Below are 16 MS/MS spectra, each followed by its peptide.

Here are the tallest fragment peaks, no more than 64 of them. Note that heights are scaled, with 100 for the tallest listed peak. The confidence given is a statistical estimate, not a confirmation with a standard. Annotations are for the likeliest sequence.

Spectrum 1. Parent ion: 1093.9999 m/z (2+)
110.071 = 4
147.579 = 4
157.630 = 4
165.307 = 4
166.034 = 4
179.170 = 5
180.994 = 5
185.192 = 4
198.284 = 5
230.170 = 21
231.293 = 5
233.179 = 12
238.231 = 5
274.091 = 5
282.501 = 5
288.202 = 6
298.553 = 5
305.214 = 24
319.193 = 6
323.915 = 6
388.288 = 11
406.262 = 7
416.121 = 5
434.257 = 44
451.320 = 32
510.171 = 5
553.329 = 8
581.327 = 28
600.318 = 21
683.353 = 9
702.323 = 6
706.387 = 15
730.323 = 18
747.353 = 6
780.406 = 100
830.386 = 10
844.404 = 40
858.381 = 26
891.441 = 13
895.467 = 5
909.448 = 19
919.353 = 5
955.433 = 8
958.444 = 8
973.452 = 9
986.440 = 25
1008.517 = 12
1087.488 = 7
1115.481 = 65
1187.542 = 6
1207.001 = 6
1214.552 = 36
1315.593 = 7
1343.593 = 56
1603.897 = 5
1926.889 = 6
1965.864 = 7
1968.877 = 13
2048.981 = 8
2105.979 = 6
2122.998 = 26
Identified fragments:
ion	m/z
y1	451.320
y2	600.318
y3	747.353
y4	844.404
y5	973.452
b1	434.257
b2	581.327
b3	730.323
b4	858.381
b5	986.440
b6	1115.481
b7	1214.552
b8	1343.593
y3-CH4SO	683.353
y4-CH4SO	780.406
y5-CH4SO	909.448
y5-H2O	955.433
y6-CH4SO	1008.517
a1	406.262
a2	553.329
a3	702.323
a4	830.386
a5	958.444
a6	1087.488
a8	1315.593
tag ion	305.214
Ranked matches:
1. [+304.2071]-EFC[+45.9877]QQEVEPM[+15.9949]C[+45.9877]K[+304.2071] [0.90]
Observed mass: 2185.985 Da

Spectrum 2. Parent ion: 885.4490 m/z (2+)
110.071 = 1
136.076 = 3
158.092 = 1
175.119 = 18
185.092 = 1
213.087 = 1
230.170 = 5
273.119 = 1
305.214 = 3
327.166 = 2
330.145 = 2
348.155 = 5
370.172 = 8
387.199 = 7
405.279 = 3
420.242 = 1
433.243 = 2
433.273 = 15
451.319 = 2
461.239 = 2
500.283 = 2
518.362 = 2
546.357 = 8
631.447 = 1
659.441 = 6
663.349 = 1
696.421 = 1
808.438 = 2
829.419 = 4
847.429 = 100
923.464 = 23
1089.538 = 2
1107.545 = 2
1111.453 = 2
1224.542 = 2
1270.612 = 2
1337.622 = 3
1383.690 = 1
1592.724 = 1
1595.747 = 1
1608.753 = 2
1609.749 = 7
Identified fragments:
ion	m/z
y1	175.119
y3	387.199
y4	500.283
y5	663.349
y7	847.429
y9	1111.453
y10	1224.542
y11	1337.622
b1	433.273
b2	546.357
b3	659.441
b4	808.438
b5	923.464
b7	1107.545
b8	1270.612
b9	1383.690
y1-NH3	158.092
y2-NH3	273.119
y3-NH3	370.172
y7-H2O	829.419
b7-H2O	1089.538
a1	405.279
a2	518.362
a3	631.447
internal PS	185.092
internal DP	213.087
internal PSY-H2O	330.145
internal PSY	348.155
internal PSYI	461.239
Imm-Y	136.076
tag ion	305.214
Ranked matches:
1. [+304.2071]-QLIC[+45.9877]DPSYIPDR [0.90]
Observed mass: 1768.883 Da

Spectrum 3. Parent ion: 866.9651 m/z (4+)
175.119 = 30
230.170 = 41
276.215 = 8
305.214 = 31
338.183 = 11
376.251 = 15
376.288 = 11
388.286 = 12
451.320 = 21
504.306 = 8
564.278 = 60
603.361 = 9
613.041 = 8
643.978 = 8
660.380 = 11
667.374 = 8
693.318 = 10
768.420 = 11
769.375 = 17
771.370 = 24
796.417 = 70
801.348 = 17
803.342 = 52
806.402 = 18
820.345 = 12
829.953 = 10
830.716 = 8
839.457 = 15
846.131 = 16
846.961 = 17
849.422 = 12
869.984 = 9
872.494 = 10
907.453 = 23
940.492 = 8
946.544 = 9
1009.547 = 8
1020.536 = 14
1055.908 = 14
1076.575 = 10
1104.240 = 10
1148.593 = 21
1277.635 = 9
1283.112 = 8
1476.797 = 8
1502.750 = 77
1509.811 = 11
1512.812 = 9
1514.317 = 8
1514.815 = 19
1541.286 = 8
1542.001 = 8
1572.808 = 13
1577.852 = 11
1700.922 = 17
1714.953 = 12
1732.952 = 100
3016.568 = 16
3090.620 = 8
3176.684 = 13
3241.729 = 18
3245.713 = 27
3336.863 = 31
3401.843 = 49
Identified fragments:
ion	m/z
y1	175.119
y4	564.278
y5	693.318
y6	806.402
y7	907.453
y8	1020.536
y9	1148.593
y10	1277.635
y12	1502.750
tag ion	305.214
Ranked matches:
1. [+304.2071]-K[+304.2071]M[+15.9949]QQENM[+15.9949]K[+304.2071]PQEQLTLEPYER [0.90]
Error: +1.5 ppm; Matched intensity: 24%; Backbone bonds with an ion: 9 of 19; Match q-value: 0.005; Observed mass: 3463.831 Da

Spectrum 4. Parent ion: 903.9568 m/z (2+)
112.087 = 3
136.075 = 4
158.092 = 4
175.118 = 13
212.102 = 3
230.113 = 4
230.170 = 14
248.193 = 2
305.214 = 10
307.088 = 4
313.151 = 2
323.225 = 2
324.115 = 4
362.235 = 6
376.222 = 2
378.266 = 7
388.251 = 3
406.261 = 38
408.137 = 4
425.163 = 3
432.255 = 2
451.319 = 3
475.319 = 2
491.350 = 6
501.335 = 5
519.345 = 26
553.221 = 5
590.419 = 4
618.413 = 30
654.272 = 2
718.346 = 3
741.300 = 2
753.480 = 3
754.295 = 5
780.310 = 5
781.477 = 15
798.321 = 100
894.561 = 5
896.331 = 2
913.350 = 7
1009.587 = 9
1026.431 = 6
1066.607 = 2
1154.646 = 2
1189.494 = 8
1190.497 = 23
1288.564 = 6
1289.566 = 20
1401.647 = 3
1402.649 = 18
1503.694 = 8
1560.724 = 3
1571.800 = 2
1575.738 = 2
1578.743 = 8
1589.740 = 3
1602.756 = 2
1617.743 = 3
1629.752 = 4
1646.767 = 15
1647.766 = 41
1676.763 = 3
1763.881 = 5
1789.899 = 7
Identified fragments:
ion	m/z
y1	175.118
y2	324.115
y3	425.163
y4	553.221
y5	654.272
y6	741.300
y7	798.321
y8	913.350
y9	1026.431
y10	1189.494
y11	1288.564
y12	1401.647
b1	406.261
b2	519.345
b3	618.413
b4	781.477
b5	894.561
b6	1009.587
b7	1066.607
y1-NH3	158.092
y2-NH3	307.088
y3-NH3	408.137
y7-H2O	780.310
b2-H2O	501.335
a1	378.266
a2	491.350
a3	590.419
a4	753.480
internal TQ-H2O	212.102
internal TQ	230.113
internal IVY	376.222
Imm-R-NH3	112.087
Imm-Y	136.075
tag ion	305.214
Ranked matches:
1. [+304.2071]-TIVYLDGSTQTC[+45.9877]R [0.90]
Observed mass: 1805.899 Da

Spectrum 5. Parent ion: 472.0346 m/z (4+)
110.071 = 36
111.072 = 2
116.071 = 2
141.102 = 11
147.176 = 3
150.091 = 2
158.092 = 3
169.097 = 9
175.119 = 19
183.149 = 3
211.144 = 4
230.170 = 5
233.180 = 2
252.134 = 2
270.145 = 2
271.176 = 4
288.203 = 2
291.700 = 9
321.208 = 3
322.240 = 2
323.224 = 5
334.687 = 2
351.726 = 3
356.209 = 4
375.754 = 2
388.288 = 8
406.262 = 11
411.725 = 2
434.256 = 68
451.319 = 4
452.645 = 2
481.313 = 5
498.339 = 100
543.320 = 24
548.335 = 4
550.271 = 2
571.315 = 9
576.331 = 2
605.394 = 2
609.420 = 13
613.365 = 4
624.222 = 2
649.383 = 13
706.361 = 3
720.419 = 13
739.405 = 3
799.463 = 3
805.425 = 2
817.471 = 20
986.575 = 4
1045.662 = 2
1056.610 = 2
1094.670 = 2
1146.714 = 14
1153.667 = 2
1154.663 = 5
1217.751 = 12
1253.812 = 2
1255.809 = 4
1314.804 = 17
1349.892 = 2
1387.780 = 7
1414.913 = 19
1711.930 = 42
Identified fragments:
ion	m/z
y1	175.119
y2	288.203
y4	498.339
y5	613.365
y6	1045.662
y7	1146.714
y8	1217.751
y9	1314.804
b1	434.256
b2	571.315
b3²⁺	334.687
b4	739.405
b7	1387.780
b9²⁺	799.463
y1-NH3	158.092
y2-NH3	271.176
y4-NH3	481.313
b5-H2O²⁺	411.725
a1	406.262
a2	543.320
internal PA-CO	141.102
internal PA	169.097
internal PL-CO	183.149
internal PL	211.144
internal PAT-H2O	252.134
internal PAT	270.145
internal K[+304.2071]D	548.335
internal ATK[+304.2071]	605.394
internal TK[+304.2071]D	649.383
internal ATK[+304.2071]D	720.419
internal PATK[+304.2071]D	817.471
Imm-H	110.071
Ranked matches:
1. [+304.2071]-EHPATK[+304.2071]DPLLR [0.99]
Error: +0.8 ppm; Matched intensity: 72%; Backbone bonds with an ion: 9 of 10; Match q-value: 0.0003; Observed mass: 1884.109 Da

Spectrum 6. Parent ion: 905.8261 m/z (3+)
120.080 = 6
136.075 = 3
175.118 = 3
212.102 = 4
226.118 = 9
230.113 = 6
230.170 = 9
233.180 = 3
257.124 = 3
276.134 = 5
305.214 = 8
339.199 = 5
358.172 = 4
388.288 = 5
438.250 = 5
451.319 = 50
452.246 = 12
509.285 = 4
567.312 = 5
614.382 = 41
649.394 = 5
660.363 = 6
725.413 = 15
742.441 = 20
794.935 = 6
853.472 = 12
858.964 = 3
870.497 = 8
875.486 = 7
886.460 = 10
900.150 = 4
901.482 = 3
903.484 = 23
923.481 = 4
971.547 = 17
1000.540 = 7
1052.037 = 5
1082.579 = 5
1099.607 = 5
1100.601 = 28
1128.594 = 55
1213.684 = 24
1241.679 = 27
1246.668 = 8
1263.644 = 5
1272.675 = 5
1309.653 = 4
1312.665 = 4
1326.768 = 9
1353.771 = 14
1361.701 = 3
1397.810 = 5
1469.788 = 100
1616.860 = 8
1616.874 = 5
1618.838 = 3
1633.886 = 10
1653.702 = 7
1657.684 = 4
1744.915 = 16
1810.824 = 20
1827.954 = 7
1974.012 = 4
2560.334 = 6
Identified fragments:
ion	m/z
y1	451.319
y2	614.382
y3	742.441
y4	870.497
y5	971.547
y6	1099.607
y7	1246.668
y8	1361.701
b3²⁺	339.199
b5	903.484
b5²⁺	452.246
b6	1000.540
b7	1128.594
b8	1241.679
b10	1469.788
b11	1616.860
b12	1744.915
b13²⁺	923.481
b14	1974.012
y3-NH3	725.413
y4-NH3	853.472
y6-NH3	1082.579
b3-NH3	660.363
b5-NH3	886.460
b13-H2O	1827.954
a3	649.394
a5	875.486
a7	1100.601
a8	1213.684
parent-NH3³⁺	900.150
internal QT-H2O	212.102
internal PQ	226.118
internal QT	230.113
internal QQ	257.124
internal FQ	276.134
internal QTQ	358.172
internal PQILD	567.312
Imm-F	120.080
Imm-Y	136.075
tag ion	305.214
Ranked matches:
1. [+304.2071]-RSEPEPQILDFQTQQYK[+304.2071] [0.99]
Error: +1.5 ppm; Matched intensity: 80%; Backbone bonds with an ion: 13 of 16; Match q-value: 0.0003; Observed mass: 2714.456 Da

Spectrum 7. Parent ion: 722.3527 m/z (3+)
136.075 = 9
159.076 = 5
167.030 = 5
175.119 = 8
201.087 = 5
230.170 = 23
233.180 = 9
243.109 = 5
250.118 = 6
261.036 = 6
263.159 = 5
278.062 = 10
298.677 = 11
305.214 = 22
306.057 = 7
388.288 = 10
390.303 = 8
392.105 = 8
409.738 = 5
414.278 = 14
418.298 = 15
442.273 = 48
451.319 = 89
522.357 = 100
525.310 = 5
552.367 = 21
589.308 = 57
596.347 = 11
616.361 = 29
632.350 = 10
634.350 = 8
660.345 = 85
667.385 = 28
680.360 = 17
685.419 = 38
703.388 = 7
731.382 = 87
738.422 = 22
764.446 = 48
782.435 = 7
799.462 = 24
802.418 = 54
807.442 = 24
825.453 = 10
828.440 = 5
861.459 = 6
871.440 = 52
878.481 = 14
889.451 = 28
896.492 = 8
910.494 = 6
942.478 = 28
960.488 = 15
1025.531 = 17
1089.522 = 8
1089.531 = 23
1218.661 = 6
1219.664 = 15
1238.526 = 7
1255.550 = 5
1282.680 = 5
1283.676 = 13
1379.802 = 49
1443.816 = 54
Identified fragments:
ion	m/z
y1	451.319
y2	522.357
y3	685.419
y4	799.462
b1	442.273
b2	589.308
b3	660.345
b4	731.382
b5	802.418
b6	889.451
b7	960.488
b8	1089.531
b9	1238.526
y4-NH3	782.435
y5-NH3	910.494
b2-CH4SO	525.310
b3-CH4SO	596.347
b4-CH4SO	667.385
b5-CH4SO	738.422
b6-CH4SO	825.453
b6-H2O	871.440
b7-CH4SO	896.492
b7-H2O	942.478
b8-CH4SO	1025.531
a1	414.278
a3	632.350
a4	703.388
a6	861.459
internal AS	159.076
internal AE	201.087
internal QN	243.109
internal C[+45.9877]Q	278.062
internal C[+45.9877]QN	392.105
Imm-Y	136.075
tag ion	305.214
Ranked matches:
1. [+304.2071]-HM[+15.9949]AAASAEC[+45.9877]QNYAK[+304.2071] [0.90]
Observed mass: 2164.036 Da

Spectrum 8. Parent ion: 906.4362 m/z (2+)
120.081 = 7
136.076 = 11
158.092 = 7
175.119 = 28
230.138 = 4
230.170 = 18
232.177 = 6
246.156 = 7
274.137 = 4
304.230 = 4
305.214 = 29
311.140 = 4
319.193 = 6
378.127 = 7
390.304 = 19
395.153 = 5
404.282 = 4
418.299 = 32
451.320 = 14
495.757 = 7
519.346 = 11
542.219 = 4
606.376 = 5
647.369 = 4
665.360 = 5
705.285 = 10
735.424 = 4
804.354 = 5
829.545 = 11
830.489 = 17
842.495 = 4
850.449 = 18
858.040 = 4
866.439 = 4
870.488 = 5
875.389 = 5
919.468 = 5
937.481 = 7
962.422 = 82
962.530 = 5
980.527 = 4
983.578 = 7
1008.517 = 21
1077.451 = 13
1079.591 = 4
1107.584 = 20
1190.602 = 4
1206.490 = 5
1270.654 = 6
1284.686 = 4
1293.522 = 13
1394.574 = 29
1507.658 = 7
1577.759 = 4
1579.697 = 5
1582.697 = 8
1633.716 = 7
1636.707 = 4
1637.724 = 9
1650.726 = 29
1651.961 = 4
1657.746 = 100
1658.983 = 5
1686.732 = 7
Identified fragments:
ion	m/z
y1	175.119
y2	246.156
y3	395.153
y4	542.219
y5	705.285
y6	804.354
y7	875.389
y8	962.422
y9	1077.451
y10	1206.490
y11	1293.522
y12	1394.574
b1	418.299
b2	519.346
b3	606.376
b4	735.424
b5	850.449
b6	937.481
b7	1008.517
b8	1107.584
b9	1270.654
y1-NH3	158.092
y3-NH3	378.127
b6-H2O	919.468
a1	390.304
a7	980.527
a8	1079.591
internal YF	311.140
Imm-F	120.081
Imm-Y	136.076
tag ion	305.214
Ranked matches:
1. [+304.2071]-LTSEDSAVYFC[+45.9877]AR [0.90]
Observed mass: 1810.858 Da

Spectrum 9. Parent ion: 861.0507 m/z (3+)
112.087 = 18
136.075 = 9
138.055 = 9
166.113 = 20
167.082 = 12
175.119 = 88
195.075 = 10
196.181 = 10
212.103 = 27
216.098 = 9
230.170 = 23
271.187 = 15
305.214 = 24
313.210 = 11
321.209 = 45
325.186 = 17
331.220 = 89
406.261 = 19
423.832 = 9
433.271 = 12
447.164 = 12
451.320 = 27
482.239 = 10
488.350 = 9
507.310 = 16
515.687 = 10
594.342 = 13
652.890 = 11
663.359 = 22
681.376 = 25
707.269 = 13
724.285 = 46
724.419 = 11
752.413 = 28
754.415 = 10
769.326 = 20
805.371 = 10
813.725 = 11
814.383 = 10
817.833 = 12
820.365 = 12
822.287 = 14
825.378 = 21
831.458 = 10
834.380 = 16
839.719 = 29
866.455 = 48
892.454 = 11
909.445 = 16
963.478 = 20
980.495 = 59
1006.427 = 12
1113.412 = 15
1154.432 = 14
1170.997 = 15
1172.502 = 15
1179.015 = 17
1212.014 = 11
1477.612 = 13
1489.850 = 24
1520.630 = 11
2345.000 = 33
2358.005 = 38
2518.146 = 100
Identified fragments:
ion	m/z
y1	175.119
y2	331.220
y2²⁺	166.113
y5	724.285
b1	406.261
b2	507.310
b3	594.342
b4	681.376
b5	752.413
b6	866.455
b7	980.495
y2-H2O	313.210
y6-NH3	822.287
y8-NH3	1113.412
b4-H2O	663.359
b7-NH3	963.478
a5	724.419
parent-CH4SO³⁺	839.719
internal PNL	325.186
Imm-R-NH3	112.087
Imm-Y	136.075
tag ion	305.214
Ranked matches:
1. [+304.2071]-TTSSANNPNLM[+15.9949]YQDEC[+45.9877]DRR [0.90]
Observed mass: 2580.130 Da

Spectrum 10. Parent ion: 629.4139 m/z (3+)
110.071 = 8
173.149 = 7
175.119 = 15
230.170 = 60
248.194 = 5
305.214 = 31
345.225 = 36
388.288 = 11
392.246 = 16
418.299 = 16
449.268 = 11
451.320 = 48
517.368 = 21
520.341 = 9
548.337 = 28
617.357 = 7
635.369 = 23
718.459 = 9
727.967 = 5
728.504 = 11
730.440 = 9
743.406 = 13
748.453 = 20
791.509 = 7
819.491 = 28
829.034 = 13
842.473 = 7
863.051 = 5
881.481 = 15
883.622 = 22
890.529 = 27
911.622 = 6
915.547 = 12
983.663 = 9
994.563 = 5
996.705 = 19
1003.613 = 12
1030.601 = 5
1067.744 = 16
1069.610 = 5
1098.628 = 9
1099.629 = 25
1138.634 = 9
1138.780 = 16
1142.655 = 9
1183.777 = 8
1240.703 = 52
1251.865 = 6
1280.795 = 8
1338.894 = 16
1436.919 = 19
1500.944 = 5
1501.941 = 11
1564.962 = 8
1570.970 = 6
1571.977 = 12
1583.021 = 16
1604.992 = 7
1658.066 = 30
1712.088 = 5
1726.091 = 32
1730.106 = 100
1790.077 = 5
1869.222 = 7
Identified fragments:
ion	m/z
y1	451.320
y2	883.622
y3	996.705
y4	1067.744
y5	1138.780
y6	1251.865
y7	1338.894
b1	392.246
b2	449.268
b3	548.337
b4	635.369
b5	748.453
b6	819.491
b7	890.529
b8	1003.613
b9²⁺	718.459
b4-H2O	617.357
b5-H2O	730.440
a3	520.341
tag ion	305.214
Ranked matches:
1. [+304.2071]-SGVSLAALK[+304.2071]K[+304.2071] [0.99]
Error: +0.9 ppm; Matched intensity: 35%; Backbone bonds with an ion: 9 of 9; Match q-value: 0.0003; Observed mass: 1885.220 Da

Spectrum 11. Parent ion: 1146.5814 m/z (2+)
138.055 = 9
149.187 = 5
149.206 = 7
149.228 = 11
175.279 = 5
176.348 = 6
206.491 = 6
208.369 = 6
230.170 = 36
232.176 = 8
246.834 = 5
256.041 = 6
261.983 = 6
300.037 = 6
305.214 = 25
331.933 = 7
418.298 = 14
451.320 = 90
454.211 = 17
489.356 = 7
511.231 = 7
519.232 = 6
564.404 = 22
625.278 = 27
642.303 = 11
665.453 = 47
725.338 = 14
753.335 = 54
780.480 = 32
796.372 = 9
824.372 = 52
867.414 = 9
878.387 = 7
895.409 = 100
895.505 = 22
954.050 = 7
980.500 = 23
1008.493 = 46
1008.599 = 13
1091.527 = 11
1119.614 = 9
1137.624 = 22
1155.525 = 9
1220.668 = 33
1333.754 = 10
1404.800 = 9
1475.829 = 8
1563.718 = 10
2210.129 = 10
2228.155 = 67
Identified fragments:
ion	m/z
y1	451.320
y2	564.404
y3	665.453
y4	780.480
y5	895.505
y6	1008.599
y7	1137.624
b1	454.211
b2	511.231
b3	625.278
b4	753.335
b5	824.372
b6	895.409
b7	1008.493
b8	1155.525
y7-H2O	1119.614
y8-CH4SO	1220.668
y9-CH4SO	1333.754
y10-CH4SO	1404.800
y11-CH4SO	1475.829
b6-NH3	878.387
b8-CH4SO	1091.527
b12-CH4SO	1563.718
a4	725.338
a5	796.372
a6	867.414
a7	980.500
tag ion	305.214
Ranked matches:
1. [+304.2071]-C[+45.9877]GNQAAIM[+15.9949]ELDDTLK[+304.2071] [0.90]
Observed mass: 2291.148 Da

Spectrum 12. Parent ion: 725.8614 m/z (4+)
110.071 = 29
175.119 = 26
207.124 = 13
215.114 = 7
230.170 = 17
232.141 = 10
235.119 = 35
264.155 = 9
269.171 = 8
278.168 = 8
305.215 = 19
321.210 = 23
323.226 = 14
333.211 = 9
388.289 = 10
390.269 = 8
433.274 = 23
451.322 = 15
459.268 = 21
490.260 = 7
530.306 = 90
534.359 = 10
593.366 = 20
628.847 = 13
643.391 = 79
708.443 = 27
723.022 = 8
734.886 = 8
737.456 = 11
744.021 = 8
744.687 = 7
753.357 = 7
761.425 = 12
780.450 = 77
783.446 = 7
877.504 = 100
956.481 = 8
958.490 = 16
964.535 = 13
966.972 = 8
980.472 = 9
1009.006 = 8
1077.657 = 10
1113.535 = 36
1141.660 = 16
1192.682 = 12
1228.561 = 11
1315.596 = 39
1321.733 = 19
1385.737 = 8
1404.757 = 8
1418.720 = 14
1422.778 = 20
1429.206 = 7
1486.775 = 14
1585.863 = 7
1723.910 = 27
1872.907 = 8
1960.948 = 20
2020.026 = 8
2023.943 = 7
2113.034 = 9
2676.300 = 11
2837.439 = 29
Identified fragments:
ion	m/z
y1	175.119
y2	232.141
y4	459.268
y5	530.306
y6	643.391
y7	780.450
y8	877.504
y9	964.535
y10	1113.535
y11	1228.561
y12	1315.596
b1	433.274
b4	1141.660
b5²⁺	628.847
b6	1385.737
b7	1486.775
b12	2023.943
b14³⁺	753.357
y2-NH3	215.114
b4-CH4SO	1077.657
b5-CH4SO	1192.682
b6-CH4SO	1321.733
b7-CH4SO	1422.778
b7-H2O²⁺	734.886
b10-CH4SO	1723.910
b11-CH4SO	1872.907
internal PH-CO	207.124
internal PH	235.119
Imm-H	110.071
tag ion	305.215
Ranked matches:
1. [+304.2071]-QM[+15.9949]EK[+304.2071]DETVSDC[+45.9877]SPHIANIGR [0.90]
Observed mass: 2899.416 Da

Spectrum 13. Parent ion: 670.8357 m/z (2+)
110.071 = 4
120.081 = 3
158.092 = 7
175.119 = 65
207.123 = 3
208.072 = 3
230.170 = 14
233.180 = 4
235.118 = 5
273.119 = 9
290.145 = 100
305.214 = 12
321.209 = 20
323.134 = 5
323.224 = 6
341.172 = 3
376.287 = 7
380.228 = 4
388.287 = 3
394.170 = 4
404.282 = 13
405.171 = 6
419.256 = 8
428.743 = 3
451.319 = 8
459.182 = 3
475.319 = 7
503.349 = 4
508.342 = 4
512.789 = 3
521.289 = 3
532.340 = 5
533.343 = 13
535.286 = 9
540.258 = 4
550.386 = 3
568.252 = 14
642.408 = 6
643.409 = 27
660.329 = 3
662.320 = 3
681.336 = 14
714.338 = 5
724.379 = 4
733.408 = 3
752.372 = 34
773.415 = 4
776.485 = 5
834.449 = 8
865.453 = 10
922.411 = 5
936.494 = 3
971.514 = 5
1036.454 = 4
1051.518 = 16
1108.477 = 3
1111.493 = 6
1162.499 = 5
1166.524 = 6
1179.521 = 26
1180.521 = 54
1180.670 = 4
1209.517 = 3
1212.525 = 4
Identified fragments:
ion	m/z
y1	175.119
y2	290.145
y3	405.171
y6	660.329
y7	773.415
y8	922.411
b1	419.256
b2	568.252
b3	681.336
b4	752.372
b5	865.453
b6	936.494
b7	1051.518
y1-NH3	158.092
y2-NH3	273.119
y4-NH3	459.182
a2	540.258
a4	724.379
parent-NH3²⁺	662.320
tag ion	305.214
Ranked matches:
1. [+304.2071]-NC[+45.9877]LALADDR [0.90]
Observed mass: 1339.657 Da

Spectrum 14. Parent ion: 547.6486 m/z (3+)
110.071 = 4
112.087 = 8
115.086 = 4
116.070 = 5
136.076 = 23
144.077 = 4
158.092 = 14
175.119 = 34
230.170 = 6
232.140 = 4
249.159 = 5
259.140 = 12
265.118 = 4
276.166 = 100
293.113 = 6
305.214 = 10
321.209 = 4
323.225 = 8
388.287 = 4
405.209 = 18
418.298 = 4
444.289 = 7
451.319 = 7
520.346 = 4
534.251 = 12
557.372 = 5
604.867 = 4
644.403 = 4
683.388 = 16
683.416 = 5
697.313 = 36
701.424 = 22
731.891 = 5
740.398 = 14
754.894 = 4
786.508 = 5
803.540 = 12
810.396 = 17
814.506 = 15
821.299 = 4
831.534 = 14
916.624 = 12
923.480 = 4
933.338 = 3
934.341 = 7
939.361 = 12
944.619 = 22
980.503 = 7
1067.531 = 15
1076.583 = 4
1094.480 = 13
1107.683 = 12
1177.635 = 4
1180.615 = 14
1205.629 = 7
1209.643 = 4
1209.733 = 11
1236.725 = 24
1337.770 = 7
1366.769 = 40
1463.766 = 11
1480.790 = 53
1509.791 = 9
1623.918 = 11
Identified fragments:
ion	m/z
y1	175.119
y2	276.166
y3	405.209
y4	534.251
y5	697.313
y6	810.396
y7	923.480
y8	980.503
y9	1067.531
y10	1180.615
b5	831.534
b6	944.619
b7	1107.683
b8	1236.725
b9²⁺	683.388
y1-NH3	158.092
y2-NH3	259.140
b2-NH3	557.372
b3-NH3	644.403
b4-NH3	701.424
b5-NH3	814.506
a5	803.540
a6	916.624
internal YE-CO	265.118
internal YE	293.113
Imm-R-NH3	112.087
Imm-Y	136.076
tag ion	305.214
Ranked matches:
1. [+304.2071]-RISGLIYEETR [0.99]
Error: +1.3 ppm; Matched intensity: 62%; Backbone bonds with an ion: 10 of 10; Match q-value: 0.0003; Observed mass: 1639.924 Da

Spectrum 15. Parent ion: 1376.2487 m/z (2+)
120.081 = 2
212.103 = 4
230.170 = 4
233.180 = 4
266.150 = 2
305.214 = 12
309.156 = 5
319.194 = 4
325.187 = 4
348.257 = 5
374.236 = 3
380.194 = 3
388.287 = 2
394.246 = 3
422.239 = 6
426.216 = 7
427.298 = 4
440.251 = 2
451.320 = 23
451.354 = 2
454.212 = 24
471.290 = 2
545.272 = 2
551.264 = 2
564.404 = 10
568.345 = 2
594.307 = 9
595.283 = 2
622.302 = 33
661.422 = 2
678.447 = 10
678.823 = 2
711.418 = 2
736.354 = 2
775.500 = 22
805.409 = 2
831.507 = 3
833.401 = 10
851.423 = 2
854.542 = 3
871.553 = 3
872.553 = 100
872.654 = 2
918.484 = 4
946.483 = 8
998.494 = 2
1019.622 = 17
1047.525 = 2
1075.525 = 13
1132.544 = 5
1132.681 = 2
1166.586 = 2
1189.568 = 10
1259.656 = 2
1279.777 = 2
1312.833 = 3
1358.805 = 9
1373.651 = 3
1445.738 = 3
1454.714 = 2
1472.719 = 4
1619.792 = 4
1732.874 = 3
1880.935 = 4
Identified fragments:
ion	m/z
y1	451.320
y2	564.404
y3	678.447
y4	775.500
y5	872.553
y6	1019.622
y8	1279.777
b1	454.212
b2	551.264
b3	622.302
b5	833.401
b6	946.483
b7	1075.525
b8	1132.544
b9	1189.568
b11	1373.651
b12	1472.719
b13	1619.792
b14	1732.874
y3-NH3	661.422
b12-H2O	1454.714
a1	426.216
a3	594.307
a6	918.484
a7	1047.525
internal PN	212.103
internal PAP	266.150
internal PPN	309.156
internal PNL	325.187
internal PAPN	380.194
internal PPNI	422.239
Imm-F	120.081
tag ion	305.214
Ranked matches:
1. [+304.2071]-C[+45.9877]PAPNLEGGPSVFIFPPNIK[+304.2071] [0.90]
Observed mass: 2750.483 Da

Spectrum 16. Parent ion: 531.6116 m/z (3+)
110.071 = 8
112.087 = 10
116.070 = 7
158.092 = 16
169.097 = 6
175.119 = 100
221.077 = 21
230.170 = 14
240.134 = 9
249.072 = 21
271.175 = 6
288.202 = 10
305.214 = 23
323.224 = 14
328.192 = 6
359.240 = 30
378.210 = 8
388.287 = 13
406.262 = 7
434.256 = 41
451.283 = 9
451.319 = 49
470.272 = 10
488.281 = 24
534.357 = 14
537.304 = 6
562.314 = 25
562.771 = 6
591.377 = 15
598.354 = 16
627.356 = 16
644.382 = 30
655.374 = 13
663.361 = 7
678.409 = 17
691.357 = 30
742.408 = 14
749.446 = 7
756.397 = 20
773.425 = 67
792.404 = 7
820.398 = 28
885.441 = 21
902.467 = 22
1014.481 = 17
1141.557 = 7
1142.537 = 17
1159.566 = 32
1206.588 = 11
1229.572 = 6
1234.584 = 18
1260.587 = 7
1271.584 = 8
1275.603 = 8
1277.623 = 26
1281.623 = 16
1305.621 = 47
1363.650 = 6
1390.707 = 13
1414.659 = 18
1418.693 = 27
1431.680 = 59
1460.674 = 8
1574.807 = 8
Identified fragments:
ion	m/z
y1	175.119
y2	288.202
y3	359.240
y4	488.281
y5	644.382
y6	773.425
y7	902.467
y9	1159.566
b1	434.256
b2	562.314
b3	691.357
b4	820.398
b7	1234.584
b8	1305.621
b9	1418.693
y1-NH3	158.092
y2-NH3	271.175
y4-H2O	470.272
y5-NH3	627.356
y6-NH3	756.397
y6-H2O²⁺	378.210
y7-NH3	885.441
y8-NH3	1014.481
y9-H2O	1141.557
y9-NH3	1142.537
a1	406.262
a3	663.361
a4	792.404
a7	1206.588
a8	1277.623
a9	1390.707
Imm-R-NH3	112.087
tag ion	305.214
Ranked matches:
1. [+304.2071]-EQEEEREAIR [0.99]
Error: +0.2 ppm; Matched intensity: 64%; Backbone bonds with an ion: 9 of 9; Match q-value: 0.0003; Observed mass: 1591.813 Da

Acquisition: The origin of the sample is Mus musculus. Digest: trypsin. MS/MS acquired on Orbitrap Fusion Lumos.